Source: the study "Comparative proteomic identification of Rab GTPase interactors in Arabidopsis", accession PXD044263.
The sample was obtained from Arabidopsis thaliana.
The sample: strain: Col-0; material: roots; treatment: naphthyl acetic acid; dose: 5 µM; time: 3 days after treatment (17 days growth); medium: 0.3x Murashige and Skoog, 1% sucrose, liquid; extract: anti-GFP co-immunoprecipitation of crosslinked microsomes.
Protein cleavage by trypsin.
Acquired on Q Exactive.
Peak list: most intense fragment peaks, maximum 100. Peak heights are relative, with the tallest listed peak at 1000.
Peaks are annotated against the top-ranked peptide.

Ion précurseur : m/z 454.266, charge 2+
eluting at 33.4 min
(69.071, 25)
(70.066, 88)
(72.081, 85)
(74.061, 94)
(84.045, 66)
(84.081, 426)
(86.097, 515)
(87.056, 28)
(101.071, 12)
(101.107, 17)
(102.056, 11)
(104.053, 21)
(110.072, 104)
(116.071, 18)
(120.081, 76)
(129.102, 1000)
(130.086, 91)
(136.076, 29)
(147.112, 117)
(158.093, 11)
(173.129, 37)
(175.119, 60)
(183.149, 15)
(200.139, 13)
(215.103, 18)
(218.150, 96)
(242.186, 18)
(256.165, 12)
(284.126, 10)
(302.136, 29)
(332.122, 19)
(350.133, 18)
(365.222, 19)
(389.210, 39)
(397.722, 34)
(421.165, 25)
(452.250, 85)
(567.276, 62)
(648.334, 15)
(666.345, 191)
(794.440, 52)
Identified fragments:
ion	m/z
imm V	72.081
imm K-17	84.081
imm L/I	86.097
imm K	101.107
imm F	120.081
y(1)-18	129.102
y(1)-17	130.086
y(1)	147.112
y(2)-18	200.139
int(VD)	215.103
y(2)	218.150
b(2)	242.186
int(VDS-18)	284.126
int(VDS)	302.136
int(DSF-18)	332.122
int(DSF)	350.133
y(3)	365.222
y(7)-17(2+)	389.210
y(7)(2+)	397.722
y(4)	452.250
y(5)	567.276
y(6)-18	648.334
y(6)	666.345
y(7)	794.440
Proposed sequence: IKVDSFAK (prob. 99%)
Monoisotopic mass: 906.5175 Da
Matched intensity: 82%
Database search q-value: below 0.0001
Neutral mass: 906.517 Da
Order not shown by the fragments: none